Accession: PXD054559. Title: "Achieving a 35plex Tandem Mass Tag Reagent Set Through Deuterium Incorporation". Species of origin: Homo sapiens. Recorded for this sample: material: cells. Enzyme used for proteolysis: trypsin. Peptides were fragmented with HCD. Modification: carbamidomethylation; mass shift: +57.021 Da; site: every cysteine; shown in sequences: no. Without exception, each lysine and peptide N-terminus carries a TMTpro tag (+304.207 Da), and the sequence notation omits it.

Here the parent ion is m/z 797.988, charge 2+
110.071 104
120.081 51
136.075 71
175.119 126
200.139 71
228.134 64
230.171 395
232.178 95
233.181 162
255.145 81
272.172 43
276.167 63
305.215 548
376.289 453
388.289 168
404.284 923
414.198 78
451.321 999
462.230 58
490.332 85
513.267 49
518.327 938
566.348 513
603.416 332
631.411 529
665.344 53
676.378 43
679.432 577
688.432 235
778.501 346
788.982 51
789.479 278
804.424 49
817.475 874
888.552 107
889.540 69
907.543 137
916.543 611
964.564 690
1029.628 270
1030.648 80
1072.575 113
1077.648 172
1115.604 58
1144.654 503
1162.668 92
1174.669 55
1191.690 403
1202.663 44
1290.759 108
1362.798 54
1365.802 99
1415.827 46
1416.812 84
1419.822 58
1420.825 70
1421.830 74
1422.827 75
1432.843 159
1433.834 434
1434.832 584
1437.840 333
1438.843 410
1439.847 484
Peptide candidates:
#1 VNIGEVLDK [firm, 99%]
Formula: C59[13C]14H125N13[15N]4O21; Calculated monoisotopic mass: 1593.9587 Da; Backbone bonds with an ion: 8 of 8; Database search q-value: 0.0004; Protein match: Serine/threonine-protein kinase PRP4 homolog (PRP4K, Q13523); Residues: 677-685; Order not fixed by the main ion series: none
Fragment matches: 451.321 = y1 +K; 566.348 = y2 +D; 679.432 = y3 +L; 778.501 = y4 +V; 907.543 = y5 +E; 964.564 = y6 +G; 1077.648 = y7 +I; 1191.690 = y8 +N; 404.284 = b1 +V; 518.327 = b2 +N; 631.411 = b3 +I; 688.432 = b4 +G; 817.475 = b5 +E; 916.543 = b6 +V; 1029.628 = b7 +L; 1144.654 = b8 +D; 889.540 = y5-H2O; 1174.669 = y8-NH3; 376.289 = a1; 490.332 = a2; 603.416 = a3; 888.552 = a6; 788.982 = parent-H2O 2+; 789.479 = parent-NH3 2+; 200.139 = int NI-CO; 228.134 = int NI; 414.198 = int NIGE; 305.215 = cleaved tag